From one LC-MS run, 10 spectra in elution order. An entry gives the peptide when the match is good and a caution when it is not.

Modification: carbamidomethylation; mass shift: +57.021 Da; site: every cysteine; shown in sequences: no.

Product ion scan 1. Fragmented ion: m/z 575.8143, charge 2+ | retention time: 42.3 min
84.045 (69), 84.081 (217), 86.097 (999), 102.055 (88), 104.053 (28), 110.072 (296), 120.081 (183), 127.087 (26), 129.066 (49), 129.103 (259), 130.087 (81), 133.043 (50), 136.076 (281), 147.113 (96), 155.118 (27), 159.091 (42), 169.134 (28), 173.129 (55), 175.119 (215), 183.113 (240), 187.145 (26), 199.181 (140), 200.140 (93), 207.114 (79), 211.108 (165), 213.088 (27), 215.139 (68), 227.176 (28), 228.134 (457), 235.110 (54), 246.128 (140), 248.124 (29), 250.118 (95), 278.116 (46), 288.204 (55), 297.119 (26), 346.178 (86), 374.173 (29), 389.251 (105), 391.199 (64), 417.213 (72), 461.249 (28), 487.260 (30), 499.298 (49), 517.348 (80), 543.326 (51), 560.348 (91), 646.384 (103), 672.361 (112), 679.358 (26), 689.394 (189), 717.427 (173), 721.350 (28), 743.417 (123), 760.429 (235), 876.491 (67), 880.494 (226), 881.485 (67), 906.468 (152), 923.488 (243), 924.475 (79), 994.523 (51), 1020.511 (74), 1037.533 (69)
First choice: LNYAEK[Carbamyl]TLR
Confidence: strong
Formula: C50H83N15O16
Matched intensity: 57%
What each peak is:
84.045 69 imm E-H2O
84.081 217 unassigned
86.097 999 imm L/I
102.055 88 imm E
104.053 28 unassigned
110.072 296 unassigned
120.081 183 unassigned
127.087 26 unassigned
129.066 49 unassigned
129.103 259 unassigned
130.087 81 unassigned
133.043 50 unassigned
136.076 281 imm Y
147.113 96 unassigned
155.118 27 unassigned
159.091 42 unassigned
169.134 28 unassigned
173.129 55 unassigned
175.119 215 y1
183.113 240 unassigned
187.145 26 TL-CO internal
199.181 140 unassigned
200.140 93 a2
207.114 79 YA-CO internal
211.108 165 b2-NH3
213.088 27 unassigned
215.139 68 TL internal
227.176 28 unassigned
228.134 457 b2
235.110 54 YA internal
246.128 140 unassigned
248.124 29 unassigned
250.118 95 NY-CO internal
278.116 46 NY internal
288.204 55 y2
297.119 26 unassigned
346.178 86 unassigned
374.173 29 b3-NH3
389.251 105 y3
391.199 64 b3
417.213 72 unassigned
461.249 28 unassigned
487.260 30 unassigned
499.298 49 unassigned
517.348 80 unassigned
543.326 51 y4-NH3
560.348 91 y4
646.384 103 unassigned
672.361 112 y5-NH3
679.358 26 unassigned
689.394 189 y5
717.427 173 unassigned
721.350 28 unassigned
743.417 123 y6-NH3
760.429 235 y6
876.491 67 unassigned
880.494 226 unassigned
881.485 67 unassigned
906.468 152 y7-NH3
923.488 243 y7
924.475 79 unassigned
994.523 51 unassigned
1020.511 74 y8-NH3
1037.533 69 y8

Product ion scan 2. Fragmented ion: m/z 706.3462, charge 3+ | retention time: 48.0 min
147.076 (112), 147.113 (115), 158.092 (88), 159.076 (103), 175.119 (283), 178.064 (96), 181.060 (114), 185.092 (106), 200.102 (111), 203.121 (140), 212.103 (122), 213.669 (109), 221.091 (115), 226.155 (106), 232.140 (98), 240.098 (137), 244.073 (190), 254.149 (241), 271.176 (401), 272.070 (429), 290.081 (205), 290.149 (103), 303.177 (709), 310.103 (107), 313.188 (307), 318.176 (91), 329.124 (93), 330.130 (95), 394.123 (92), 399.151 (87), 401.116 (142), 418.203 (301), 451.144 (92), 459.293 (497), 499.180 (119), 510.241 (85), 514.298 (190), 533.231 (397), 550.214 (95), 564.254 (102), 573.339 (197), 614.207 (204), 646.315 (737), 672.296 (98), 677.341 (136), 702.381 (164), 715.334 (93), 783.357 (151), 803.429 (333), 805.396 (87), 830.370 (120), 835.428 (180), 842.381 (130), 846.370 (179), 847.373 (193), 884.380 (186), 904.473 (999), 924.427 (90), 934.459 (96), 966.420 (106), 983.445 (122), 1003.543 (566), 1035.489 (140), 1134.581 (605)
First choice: VK[Carbamyl]YGYDDVMVTTENPSKK
Confidence: weak
Next best: [Carbamyl]-VKYGYDDVMVTTENPSKK (weak)
Organism: Dreissena polymorpha
What each peak is, assuming the first:
147.076 112 unassigned
147.113 115 y1
158.092 88 unassigned
159.076 103 unassigned
175.119 283 unassigned
178.064 96 unassigned
181.060 114 unassigned
185.092 106 unassigned
200.102 111 unassigned
203.121 140 unassigned
212.103 122 unassigned
213.669 109 unassigned
221.091 115 unassigned
226.155 106 unassigned
232.140 98 unassigned
240.098 137 unassigned
244.073 190 unassigned
254.149 241 b2-NH3
271.176 401 b2
272.070 429 unassigned
290.081 205 unassigned
290.149 103 unassigned
303.177 709 unassigned
310.103 107 unassigned
313.188 307 PSK internal
318.176 91 unassigned
329.124 93 unassigned
330.130 95 DDV internal
394.123 92 YDD internal
399.151 87 unassigned
401.116 142 unassigned
418.203 301 unassigned
451.144 92 GYDD internal
459.293 497 y4
499.180 119 YGYD internal
510.241 85 unassigned
514.298 190 unassigned
533.231 397 unassigned
550.214 95 unassigned
564.254 102 unassigned
573.339 197 y5
614.207 204 unassigned
646.315 737 unassigned
672.296 98 unassigned
677.341 136 unassigned
702.381 164 y6
715.334 93 unassigned
783.357 151 unassigned
803.429 333 y7
805.396 87 unassigned
830.370 120 unassigned
835.428 180 unassigned
842.381 130 unassigned
846.370 179 unassigned
847.373 193 unassigned
884.380 186 b7
904.473 999 y8
924.427 90 unassigned
934.459 96 unassigned
966.420 106 b8-NH3
983.445 122 b8
1003.543 566 y9
1035.489 140 unassigned
1134.581 605 y10

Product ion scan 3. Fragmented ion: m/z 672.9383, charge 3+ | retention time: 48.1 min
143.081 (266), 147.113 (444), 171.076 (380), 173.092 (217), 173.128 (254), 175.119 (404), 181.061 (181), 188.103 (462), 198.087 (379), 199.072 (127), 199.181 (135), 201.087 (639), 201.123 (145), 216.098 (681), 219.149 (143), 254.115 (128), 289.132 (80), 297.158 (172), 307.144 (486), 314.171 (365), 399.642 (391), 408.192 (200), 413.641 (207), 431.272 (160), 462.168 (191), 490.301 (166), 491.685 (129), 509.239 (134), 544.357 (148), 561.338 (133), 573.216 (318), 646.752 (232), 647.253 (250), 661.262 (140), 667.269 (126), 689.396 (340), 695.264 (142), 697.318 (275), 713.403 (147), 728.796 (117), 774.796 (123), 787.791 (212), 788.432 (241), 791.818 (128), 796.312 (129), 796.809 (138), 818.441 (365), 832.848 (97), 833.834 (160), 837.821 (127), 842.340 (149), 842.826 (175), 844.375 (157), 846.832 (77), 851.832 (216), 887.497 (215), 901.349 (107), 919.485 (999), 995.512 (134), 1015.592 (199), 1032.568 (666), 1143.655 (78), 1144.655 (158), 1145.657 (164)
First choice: NTVSCPEPSYFSTTTCK with a calcium ion in place of two protons (+37.947 Da) (unlocalised)
Confidence: strong
Organism: Dreissena polymorpha
What each peak is:
143.081 266 unassigned
147.113 444 y1
171.076 380 unassigned
173.092 217 unassigned
173.128 254 unassigned
175.119 404 unassigned
181.061 181 unassigned
188.103 462 a2
198.087 379 b2-H2O
199.072 127 b2-NH3
199.181 135 unassigned
201.087 639 unassigned
201.123 145 unassigned
216.098 681 b2
219.149 143 unassigned
254.115 128 unassigned
289.132 80 y2-H2O
297.158 172 b3-H2O
307.144 486 y2
314.171 365 unassigned
399.642 391 unassigned
408.192 200 y3
413.641 207 unassigned
431.272 160 unassigned
462.168 191 unassigned
490.301 166 unassigned
491.685 129 unassigned
509.239 134 y4
544.357 148 unassigned
561.338 133 unassigned
573.216 318 unassigned
646.752 232 unassigned
647.253 250 unassigned
661.262 140 unassigned
667.269 126 precursor-NH3+++
689.396 340 unassigned
695.264 142 unassigned
697.318 275 y6
713.403 147 unassigned
728.796 117 unassigned
774.796 123 unassigned
787.791 212 unassigned
788.432 241 unassigned
791.818 128 unassigned
796.312 129 unassigned
796.809 138 unassigned
818.441 365 unassigned
832.848 97 unassigned
833.834 160 unassigned
837.821 127 unassigned
842.340 149 unassigned
842.826 175 y14-H2O++
844.375 157 y7
846.832 77 unassigned
851.832 216 y14++
887.497 215 unassigned
901.349 107 y15++
919.485 999 unassigned
995.512 134 unassigned
1015.592 199 unassigned
1032.568 666 unassigned
1143.655 78 unassigned
1144.655 158 unassigned
1145.657 164 unassigned

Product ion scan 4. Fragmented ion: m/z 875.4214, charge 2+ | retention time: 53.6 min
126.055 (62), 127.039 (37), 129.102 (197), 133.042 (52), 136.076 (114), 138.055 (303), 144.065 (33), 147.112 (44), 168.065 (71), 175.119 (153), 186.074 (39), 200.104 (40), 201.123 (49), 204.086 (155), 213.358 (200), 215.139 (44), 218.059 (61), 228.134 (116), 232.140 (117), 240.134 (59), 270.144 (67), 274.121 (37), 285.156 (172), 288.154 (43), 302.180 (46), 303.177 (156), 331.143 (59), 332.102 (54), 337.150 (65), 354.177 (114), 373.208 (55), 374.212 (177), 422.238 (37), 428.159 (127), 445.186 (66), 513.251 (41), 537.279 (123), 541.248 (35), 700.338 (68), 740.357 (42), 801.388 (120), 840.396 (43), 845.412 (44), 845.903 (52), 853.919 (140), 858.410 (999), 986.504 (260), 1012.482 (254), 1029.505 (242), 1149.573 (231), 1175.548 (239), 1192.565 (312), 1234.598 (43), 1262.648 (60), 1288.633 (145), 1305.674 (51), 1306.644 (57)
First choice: LNGCLYK[Carbamyl]GTYYAAGR
Confidence: strong
Formula: C77H116N22O23S
Matched intensity: 60%
Organism: Dreissena polymorpha
What each peak is:
126.055 62 unassigned
127.039 37 unassigned
129.102 197 unassigned
133.042 52 imm C(cam)
136.076 114 imm Y
138.055 303 unassigned
144.065 33 unassigned
147.112 44 unassigned
168.065 71 unassigned
175.119 153 y1
186.074 39 unassigned
200.104 40 AAG internal
201.123 49 unassigned
204.086 155 unassigned
213.358 200 unassigned
215.139 44 unassigned
218.059 61 GC internal
228.134 116 b2
232.140 117 y2
240.134 59 unassigned
270.144 67 unassigned
274.121 37 CL internal
285.156 172 b3
288.154 43 unassigned
302.180 46 unassigned
303.177 156 y3
331.143 59 GCL internal
332.102 54 NGC internal
337.150 65 unassigned
354.177 114 unassigned
373.208 55 unassigned
374.212 177 y4
422.238 37 unassigned
428.159 127 b4-NH3
445.186 66 b4
513.251 41 unassigned
537.279 123 y5
541.248 35 b5-NH3
700.338 68 y6
740.357 42 unassigned
801.388 120 y7
840.396 43 y8-H2O
845.412 44 unassigned
845.903 52 unassigned
853.919 140 unassigned
858.410 999 y8
986.504 260 unassigned
1012.482 254 y9-NH3
1029.505 242 y9
1149.573 231 unassigned
1175.548 239 y10-NH3
1192.565 312 y10
1234.598 43 unassigned
1262.648 60 unassigned
1288.633 145 y11-NH3
1305.674 51 unassigned
1306.644 57 unassigned

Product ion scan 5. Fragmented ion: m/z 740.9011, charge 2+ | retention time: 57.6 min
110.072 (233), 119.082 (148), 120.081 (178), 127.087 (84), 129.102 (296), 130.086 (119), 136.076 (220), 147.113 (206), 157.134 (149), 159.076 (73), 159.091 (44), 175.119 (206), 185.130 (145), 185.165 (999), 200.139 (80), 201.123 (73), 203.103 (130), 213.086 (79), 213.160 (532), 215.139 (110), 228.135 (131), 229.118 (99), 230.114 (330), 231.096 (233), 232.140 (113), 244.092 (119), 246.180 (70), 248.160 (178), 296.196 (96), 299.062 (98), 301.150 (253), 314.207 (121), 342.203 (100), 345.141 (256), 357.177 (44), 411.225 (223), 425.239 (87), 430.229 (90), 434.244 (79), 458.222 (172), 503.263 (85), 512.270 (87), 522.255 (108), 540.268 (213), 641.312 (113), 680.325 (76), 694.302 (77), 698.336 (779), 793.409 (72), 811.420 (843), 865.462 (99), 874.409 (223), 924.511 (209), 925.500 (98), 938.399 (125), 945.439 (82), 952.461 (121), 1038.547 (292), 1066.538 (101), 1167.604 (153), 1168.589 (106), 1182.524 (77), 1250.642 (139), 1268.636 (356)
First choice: TKALNSGFVQGMVK at M+1
Confidence: strong
Formula: C65H110N18O19S
Matched intensity: 10%
Organism: Dreissena polymorpha
What each peak is:
110.072 233 unassigned
119.082 148 unassigned
120.081 178 imm F
127.087 84 unassigned
129.102 296 y1-H2O
130.086 119 y1-NH3
136.076 220 unassigned
147.113 206 y1
157.134 149 unassigned
159.076 73 unassigned
159.091 44 unassigned
175.119 206 unassigned
185.130 145 unassigned
185.165 999 unassigned
200.139 80 unassigned
201.123 73 unassigned
203.103 130 unassigned
213.086 79 unassigned
213.160 532 unassigned
215.139 110 unassigned
228.135 131 unassigned
229.118 99 unassigned
230.114 330 unassigned
231.096 233 unassigned
232.140 113 unassigned
244.092 119 unassigned
246.180 70 y2
248.160 178 unassigned
296.196 96 unassigned
299.062 98 unassigned
301.150 253 unassigned
314.207 121 unassigned
342.203 100 unassigned
345.141 256 unassigned
357.177 44 unassigned
411.225 223 unassigned
425.239 87 unassigned
430.229 90 unassigned
434.244 79 y4
458.222 172 unassigned
503.263 85 unassigned
512.270 87 unassigned
522.255 108 unassigned
540.268 213 unassigned
641.312 113 unassigned
680.325 76 unassigned
694.302 77 unassigned
698.336 779 unassigned
793.409 72 unassigned
811.420 843 unassigned
865.462 99 y8
874.409 223 unassigned
924.511 209 unassigned
925.500 98 unassigned
938.399 125 unassigned
945.439 82 unassigned
952.461 121 unassigned
1038.547 292 unassigned
1066.538 101 y10
1167.604 153 unassigned
1168.589 106 unassigned
1182.524 77 unassigned
1250.642 139 unassigned
1268.636 356 unassigned

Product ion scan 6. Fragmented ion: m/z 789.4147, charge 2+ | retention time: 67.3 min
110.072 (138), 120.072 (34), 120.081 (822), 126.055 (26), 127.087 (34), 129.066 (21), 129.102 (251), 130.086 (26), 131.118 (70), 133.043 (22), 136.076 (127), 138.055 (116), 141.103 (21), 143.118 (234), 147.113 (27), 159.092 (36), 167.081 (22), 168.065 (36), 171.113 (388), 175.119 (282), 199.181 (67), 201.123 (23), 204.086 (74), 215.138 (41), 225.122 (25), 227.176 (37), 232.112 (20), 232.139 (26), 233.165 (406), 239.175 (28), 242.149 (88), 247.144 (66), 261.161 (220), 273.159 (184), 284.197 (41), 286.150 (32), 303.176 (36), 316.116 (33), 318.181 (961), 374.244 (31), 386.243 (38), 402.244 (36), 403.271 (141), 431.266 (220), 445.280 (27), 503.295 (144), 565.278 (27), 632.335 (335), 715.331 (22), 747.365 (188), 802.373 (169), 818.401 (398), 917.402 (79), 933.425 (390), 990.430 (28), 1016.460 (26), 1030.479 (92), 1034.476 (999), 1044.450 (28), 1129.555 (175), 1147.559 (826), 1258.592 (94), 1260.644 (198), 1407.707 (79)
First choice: AVFILTDADETVQR
Confidence: moderate
What each peak is:
110.072 138 unassigned
120.072 34 unassigned
120.081 822 imm F
126.055 26 unassigned
127.087 34 unassigned
129.066 21 unassigned
129.102 251 unassigned
130.086 26 unassigned
131.118 70 unassigned
133.043 22 unassigned
136.076 127 unassigned
138.055 116 unassigned
141.103 21 unassigned
143.118 234 a2
147.113 27 unassigned
159.092 36 unassigned
167.081 22 unassigned
168.065 36 unassigned
171.113 388 b2
175.119 282 y1
199.181 67 IL-CO internal
201.123 23 TV internal
204.086 74 unassigned
215.138 41 LT internal
225.122 25 unassigned
227.176 37 IL internal
232.112 20 unassigned
232.139 26 unassigned
233.165 406 FI-CO internal
239.175 28 unassigned
242.149 88 unassigned
247.144 66 VF internal
261.161 220 FI internal
273.159 184 unassigned
284.197 41 unassigned
286.150 32 y2-NH3
303.176 36 y2
316.116 33 ADE internal
318.181 961 b3
374.244 31 FIL internal
386.243 38 unassigned
402.244 36 y3
403.271 141 a4
431.266 220 b4
445.280 27 unassigned
503.295 144 y4
565.278 27 y10-H2O++
632.335 335 y5
715.331 22 unassigned
747.365 188 y6
802.373 169 unassigned
818.401 398 y7
917.402 79 unassigned
933.425 390 y8
990.430 28 unassigned
1016.460 26 y9-H2O
1030.479 92 unassigned
1034.476 999 y9
1044.450 28 unassigned
1129.555 175 y10-H2O
1147.559 826 y10
1258.592 94 unassigned
1260.644 198 y11
1407.707 79 y12

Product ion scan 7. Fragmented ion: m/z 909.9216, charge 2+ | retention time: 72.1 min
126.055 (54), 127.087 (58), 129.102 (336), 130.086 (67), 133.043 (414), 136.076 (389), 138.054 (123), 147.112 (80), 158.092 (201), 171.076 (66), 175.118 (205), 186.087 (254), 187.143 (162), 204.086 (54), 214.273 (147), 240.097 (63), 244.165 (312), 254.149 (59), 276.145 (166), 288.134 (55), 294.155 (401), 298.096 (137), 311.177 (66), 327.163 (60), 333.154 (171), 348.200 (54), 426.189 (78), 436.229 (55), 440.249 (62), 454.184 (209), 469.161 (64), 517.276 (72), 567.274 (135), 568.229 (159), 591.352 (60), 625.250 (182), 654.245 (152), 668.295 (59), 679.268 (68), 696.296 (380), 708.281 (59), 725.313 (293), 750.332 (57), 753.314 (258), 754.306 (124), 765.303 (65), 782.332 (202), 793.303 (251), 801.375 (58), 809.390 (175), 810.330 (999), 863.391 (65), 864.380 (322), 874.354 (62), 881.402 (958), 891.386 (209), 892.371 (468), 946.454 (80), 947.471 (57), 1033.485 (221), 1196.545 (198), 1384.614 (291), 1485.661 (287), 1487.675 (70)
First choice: NAFTGMYSHLEMFGGR at M+1
Confidence: strong
Formula: C80H116N22O23S2
Matched intensity: 23%
Organism: Dreissena polymorpha
What each peak is:
126.055 54 unassigned
127.087 58 unassigned
129.102 336 unassigned
130.086 67 unassigned
133.043 414 unassigned
136.076 389 imm Y
138.054 123 unassigned
147.112 80 unassigned
158.092 201 a2
171.076 66 unassigned
175.118 205 y1
186.087 254 b2
187.143 162 unassigned
204.086 54 unassigned
214.273 147 unassigned
240.097 63 unassigned
244.165 312 unassigned
254.149 59 unassigned
276.145 166 unassigned
288.134 55 unassigned
294.155 401 unassigned
298.096 137 unassigned
311.177 66 unassigned
327.163 60 unassigned
333.154 171 b3
348.200 54 unassigned
426.189 78 unassigned
436.229 55 y4
440.249 62 unassigned
454.184 209 unassigned
469.161 64 unassigned
517.276 72 unassigned
567.274 135 y5
568.229 159 unassigned
591.352 60 unassigned
625.250 182 unassigned
654.245 152 unassigned
668.295 59 unassigned
679.268 68 unassigned
696.296 380 unassigned
708.281 59 unassigned
725.313 293 unassigned
750.332 57 unassigned
753.314 258 unassigned
754.306 124 unassigned
765.303 65 unassigned
782.332 202 unassigned
793.303 251 unassigned
801.375 58 unassigned
809.390 175 y7
810.330 999 unassigned
863.391 65 unassigned
864.380 322 unassigned
874.354 62 unassigned
881.402 958 unassigned
891.386 209 unassigned
892.371 468 unassigned
946.454 80 y8
947.471 57 unassigned
1033.485 221 y9
1196.545 198 y10
1384.614 291 y12
1485.661 287 y13
1487.675 70 unassigned

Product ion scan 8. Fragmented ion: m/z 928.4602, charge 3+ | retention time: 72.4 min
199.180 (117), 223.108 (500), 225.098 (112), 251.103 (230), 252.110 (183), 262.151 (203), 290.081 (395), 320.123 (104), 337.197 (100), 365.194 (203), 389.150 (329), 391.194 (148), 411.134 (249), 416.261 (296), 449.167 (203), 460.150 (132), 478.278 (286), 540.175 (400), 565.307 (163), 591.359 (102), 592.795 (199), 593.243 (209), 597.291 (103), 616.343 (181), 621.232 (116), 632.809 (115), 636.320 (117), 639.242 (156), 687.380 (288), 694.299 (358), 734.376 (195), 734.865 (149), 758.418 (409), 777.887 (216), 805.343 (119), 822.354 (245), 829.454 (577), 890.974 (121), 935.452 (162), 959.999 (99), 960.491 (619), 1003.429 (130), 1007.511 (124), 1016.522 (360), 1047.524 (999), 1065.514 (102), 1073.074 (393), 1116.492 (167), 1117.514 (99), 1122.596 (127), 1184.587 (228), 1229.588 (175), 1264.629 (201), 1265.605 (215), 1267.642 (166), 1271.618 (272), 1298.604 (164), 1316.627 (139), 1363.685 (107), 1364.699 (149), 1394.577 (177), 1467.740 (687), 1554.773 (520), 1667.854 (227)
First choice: unassigned

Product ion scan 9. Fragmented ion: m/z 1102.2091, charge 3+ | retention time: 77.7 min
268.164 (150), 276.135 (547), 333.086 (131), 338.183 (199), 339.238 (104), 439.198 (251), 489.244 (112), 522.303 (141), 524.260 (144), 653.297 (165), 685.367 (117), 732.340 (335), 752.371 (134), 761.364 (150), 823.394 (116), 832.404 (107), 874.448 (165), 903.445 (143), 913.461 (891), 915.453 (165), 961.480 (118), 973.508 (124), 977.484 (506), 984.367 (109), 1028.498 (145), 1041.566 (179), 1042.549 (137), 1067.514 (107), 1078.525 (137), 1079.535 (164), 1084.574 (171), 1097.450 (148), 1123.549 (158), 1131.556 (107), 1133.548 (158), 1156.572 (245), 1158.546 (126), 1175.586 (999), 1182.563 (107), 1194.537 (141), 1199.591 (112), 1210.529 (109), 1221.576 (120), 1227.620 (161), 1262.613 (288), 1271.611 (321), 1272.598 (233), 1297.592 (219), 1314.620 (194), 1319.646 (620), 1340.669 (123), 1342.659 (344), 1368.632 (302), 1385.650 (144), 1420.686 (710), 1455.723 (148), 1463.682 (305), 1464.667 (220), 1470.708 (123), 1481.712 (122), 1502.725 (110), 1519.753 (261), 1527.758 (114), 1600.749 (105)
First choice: FQYVDEGAPVKFECIVTGSPTPQVEWYR at M+2
Confidence: strong
Formula: C152H220N36O45S
Matched intensity: 42%
Organism: Dreissena polymorpha
What each peak is:
268.164 150 APV internal
276.135 547 b2
333.086 131 unassigned
338.183 199 y2
339.238 104 unassigned
439.198 251 b3
489.244 112 y7++
522.303 141 unassigned
524.260 144 y3
653.297 165 b5
685.367 117 unassigned
732.340 335 unassigned
752.371 134 y5
761.364 150 PVKFEC internal
823.394 116 unassigned
832.404 107 unassigned
874.448 165 unassigned
903.445 143 unassigned
913.461 891 unassigned
915.453 165 unassigned
961.480 118 unassigned
973.508 124 unassigned
977.484 506 y7
984.367 109 unassigned
1028.498 145 unassigned
1041.566 179 unassigned
1042.549 137 unassigned
1067.514 107 unassigned
1078.525 137 y8
1079.535 164 y8 iso1
1084.574 171 unassigned
1097.450 148 unassigned
1123.549 158 unassigned
1131.556 107 unassigned
1133.548 158 unassigned
1156.572 245 unassigned
1158.546 126 y9-NH3
1175.586 999 y9
1182.563 107 unassigned
1194.537 141 unassigned
1199.591 112 unassigned
1210.529 109 unassigned
1221.576 120 unassigned
1227.620 161 unassigned
1262.613 288 y10
1271.611 321 unassigned
1272.598 233 unassigned
1297.592 219 unassigned
1314.620 194 unassigned
1319.646 620 y11
1340.669 123 unassigned
1342.659 344 unassigned
1368.632 302 unassigned
1385.650 144 unassigned
1420.686 710 y12
1455.723 148 unassigned
1463.682 305 unassigned
1464.667 220 unassigned
1470.708 123 unassigned
1481.712 122 unassigned
1502.725 110 y13-NH3
1519.753 261 y13
1527.758 114 unassigned
1600.749 105 unassigned

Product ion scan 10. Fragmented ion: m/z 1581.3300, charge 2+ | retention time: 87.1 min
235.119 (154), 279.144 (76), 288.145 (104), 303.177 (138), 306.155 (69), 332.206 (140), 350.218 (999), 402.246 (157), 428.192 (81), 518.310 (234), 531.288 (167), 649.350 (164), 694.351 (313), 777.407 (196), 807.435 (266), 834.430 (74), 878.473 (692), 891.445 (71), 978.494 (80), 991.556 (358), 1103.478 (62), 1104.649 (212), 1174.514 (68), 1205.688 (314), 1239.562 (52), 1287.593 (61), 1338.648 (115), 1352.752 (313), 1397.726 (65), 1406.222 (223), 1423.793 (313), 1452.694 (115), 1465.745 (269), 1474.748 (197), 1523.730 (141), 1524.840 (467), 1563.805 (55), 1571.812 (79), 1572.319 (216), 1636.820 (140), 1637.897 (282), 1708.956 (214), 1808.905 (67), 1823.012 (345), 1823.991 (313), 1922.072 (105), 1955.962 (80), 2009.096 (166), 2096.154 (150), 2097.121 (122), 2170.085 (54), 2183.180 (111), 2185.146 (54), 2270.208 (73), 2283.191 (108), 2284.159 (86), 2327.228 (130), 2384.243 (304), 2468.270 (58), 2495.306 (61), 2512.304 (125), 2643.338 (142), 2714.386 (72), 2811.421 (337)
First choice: VIHPAMQGGSSSSVNALTAFTLIALYEVQR at M+1
Confidence: very strong
Formula: C140H226N38O43S
Matched intensity: 88%
Organism: Dreissena polymorpha
What each peak is:
235.119 154 HP internal
279.144 76 unassigned
288.145 104 unassigned
303.177 138 y2
306.155 69 HPA internal
332.206 140 b3-H2O
350.218 999 b3
402.246 157 y3
428.192 81 unassigned
518.310 234 b5
531.288 167 y4
649.350 164 b6
694.351 313 y5
777.407 196 b7
807.435 266 y6
834.430 74 b8
878.473 692 y7
891.445 71 b9
978.494 80 b10
991.556 358 y8
1103.478 62 unassigned
1104.649 212 y9
1174.514 68 unassigned
1205.688 314 y10
1239.562 52 b13
1287.593 61 unassigned
1338.648 115 b14
1352.752 313 y11
1397.726 65 y27-NH3++
1406.222 223 y27++
1423.793 313 y12
1452.694 115 b15
1465.745 269 y28-H2O++
1474.748 197 y28++
1523.730 141 b16
1524.840 467 y13
1563.805 55 unassigned
1571.812 79 precursor-H2O++
1572.319 216 precursor-NH3++
1636.820 140 b17
1637.897 282 unassigned
1708.956 214 y15
1808.905 67 b19
1823.012 345 y16
1823.991 313 unassigned
1922.072 105 y17
1955.962 80 b20
2009.096 166 y18
2096.154 150 y19
2097.121 122 unassigned
2170.085 54 b22
2183.180 111 y20
2185.146 54 unassigned
2270.208 73 y21
2283.191 108 b23
2284.159 86 unassigned
2327.228 130 y22
2384.243 304 y23
2468.270 58 unassigned
2495.306 61 y24-NH3
2512.304 125 y24
2643.338 142 y25
2714.386 72 y26
2811.421 337 y27

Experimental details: The biological source of the sample is Dreissena polymorpha. Proteolysis: trypsin. Spectra from Q Exactive HF.